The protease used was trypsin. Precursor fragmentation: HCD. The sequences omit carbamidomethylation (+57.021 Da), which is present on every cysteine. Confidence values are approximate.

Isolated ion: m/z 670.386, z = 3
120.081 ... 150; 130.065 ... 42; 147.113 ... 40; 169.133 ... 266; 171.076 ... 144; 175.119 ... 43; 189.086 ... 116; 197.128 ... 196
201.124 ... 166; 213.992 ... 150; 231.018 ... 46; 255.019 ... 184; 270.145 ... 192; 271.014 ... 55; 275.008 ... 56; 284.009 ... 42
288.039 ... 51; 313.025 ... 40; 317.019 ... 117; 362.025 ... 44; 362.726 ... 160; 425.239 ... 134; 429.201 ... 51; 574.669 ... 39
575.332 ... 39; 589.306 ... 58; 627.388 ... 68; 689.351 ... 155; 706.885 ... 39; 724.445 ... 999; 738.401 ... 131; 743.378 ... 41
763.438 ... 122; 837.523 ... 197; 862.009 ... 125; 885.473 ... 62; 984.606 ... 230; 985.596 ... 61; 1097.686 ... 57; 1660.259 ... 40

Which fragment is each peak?
724.445: y(6), 169.133: int VP-CO, 984.606: y(8), 837.523: y(7), 197.128: int VP, 270.145: b(3)-H2O, 362.726: y(6)^2+, 120.081: immonium F, 171.076: b(2)-H2O, 425.239: int PVLD, 763.438: y(13)^2+, 189.086: b(2), 627.388: y(5), 1097.686: y(9), 175.119: y(1), 706.885: y(12)^2+, 574.669: y(15)^3+

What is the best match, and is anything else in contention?
TSVPVLDAELFIPPKINR (0.99)